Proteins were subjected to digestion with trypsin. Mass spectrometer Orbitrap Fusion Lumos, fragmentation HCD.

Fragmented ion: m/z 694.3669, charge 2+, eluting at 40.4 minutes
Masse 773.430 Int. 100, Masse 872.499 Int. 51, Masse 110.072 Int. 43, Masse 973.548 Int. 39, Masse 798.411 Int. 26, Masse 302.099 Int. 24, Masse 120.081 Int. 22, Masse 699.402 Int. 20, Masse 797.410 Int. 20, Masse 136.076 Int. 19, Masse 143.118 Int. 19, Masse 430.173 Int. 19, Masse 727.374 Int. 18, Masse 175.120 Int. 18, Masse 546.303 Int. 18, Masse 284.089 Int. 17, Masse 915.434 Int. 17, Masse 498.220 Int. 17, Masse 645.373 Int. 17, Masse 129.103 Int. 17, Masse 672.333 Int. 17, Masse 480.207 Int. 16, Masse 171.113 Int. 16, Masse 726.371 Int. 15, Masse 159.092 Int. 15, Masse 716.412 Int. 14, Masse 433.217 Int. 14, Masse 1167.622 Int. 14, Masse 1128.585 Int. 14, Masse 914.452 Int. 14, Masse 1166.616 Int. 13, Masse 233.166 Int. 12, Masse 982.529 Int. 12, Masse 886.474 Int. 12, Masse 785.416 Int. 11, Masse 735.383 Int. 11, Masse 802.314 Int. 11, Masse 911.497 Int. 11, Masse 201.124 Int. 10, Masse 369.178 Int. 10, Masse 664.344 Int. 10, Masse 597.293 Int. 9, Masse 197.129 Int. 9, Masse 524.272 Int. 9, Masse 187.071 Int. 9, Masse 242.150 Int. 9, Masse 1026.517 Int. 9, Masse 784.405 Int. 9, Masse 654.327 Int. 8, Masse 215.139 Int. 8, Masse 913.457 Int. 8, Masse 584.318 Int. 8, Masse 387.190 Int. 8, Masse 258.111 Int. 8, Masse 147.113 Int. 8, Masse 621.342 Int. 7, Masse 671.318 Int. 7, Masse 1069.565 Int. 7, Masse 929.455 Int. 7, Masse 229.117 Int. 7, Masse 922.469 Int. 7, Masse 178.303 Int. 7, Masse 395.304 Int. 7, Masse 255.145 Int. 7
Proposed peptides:
  EGDLTVGAVLSGNR - high
Modifications: none | Elemental formula: C57H98N18O22 | Theoretical neutral mass: 1386.7103 Da | Precursor mass error: +6.4 ppm | Precursor neutral mass: 1386.719 Da | Stretches of unproven order: E1-G2, S11-N13
Labelled peaks: 175.120 -> y1+ | 187.071 -> b2+ | 284.089 -> b3-H2O+ | 302.099 -> b3+ | 387.190 -> internal-GDLT | 433.217 -> y4+ | 498.220 -> b5-H2O+ | 546.303 -> y5+ | 597.293 -> b6-H2O+ | 645.373 -> y6+ | 672.333 -> b7+ | 716.412 -> y7+ | 773.430 -> y8+ | 872.499 -> y9+ | 973.548 -> y10+